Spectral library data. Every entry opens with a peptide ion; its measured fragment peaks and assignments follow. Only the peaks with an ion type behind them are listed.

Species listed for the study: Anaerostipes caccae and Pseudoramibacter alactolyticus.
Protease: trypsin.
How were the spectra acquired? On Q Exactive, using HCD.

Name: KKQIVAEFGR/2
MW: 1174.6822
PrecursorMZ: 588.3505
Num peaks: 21
84.045 11 immonium E-H2O
84.081 100 immonium K-NH3
86.097 32 immonium L/I
101.108 6 a(1)
143.118 13 int(VA-CO)
158.093 6 y(1)-NH3
171.112 15 int(VA)
175.119 21 y(1)
257.197 13 b(2)
284.198 11 int(IVA)
367.245 6 b(3)-H2O
379.209 11 y(3)
385.254 9 b(3)
524.306 15 y(9) 2+
579.288 18 y(5)
579.832 11 precursor-NH3 2+
678.358 40 y(6)
791.443 44 y(7)
902.468 6 y(8)-NH3
919.500 69 y(8)
1047.581 13 y(9)
Match probability: 0.99

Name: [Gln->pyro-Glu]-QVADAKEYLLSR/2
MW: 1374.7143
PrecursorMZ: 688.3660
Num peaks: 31
136.076 5 immonium Y
159.077 4 int(AD-CO)
175.119 17 y(1)
183.113 17 a(2)
187.072 16 int(AD)
200.139 15 int(AK)
211.108 6 b(2)
245.126 7 y(2)-NH3
258.108 5 int(ADA)
262.151 14 y(2)
282.145 14 b(3)
369.177 6 a(4)
375.234 18 y(3)
397.171 50 b(4)
454.763 19 y(7) 2+
468.209 8 b(5)
488.322 19 y(4)
490.282 43 y(8) 2+
547.802 14 y(9) 2+
578.293 4 b(6)-H2O
583.316 15 y(10) 2+
651.383 53 y(5)
679.358 13 precursor-H2O 2+
707.340 6 b(7)-H2O
762.416 8 y(6)-H2O
780.425 100 y(6)
888.417 4 b(8)
891.499 3 y(7)-NH3
908.519 48 y(7)
979.561 16 y(8)
1094.578 10 y(9)
Match probability: 0.99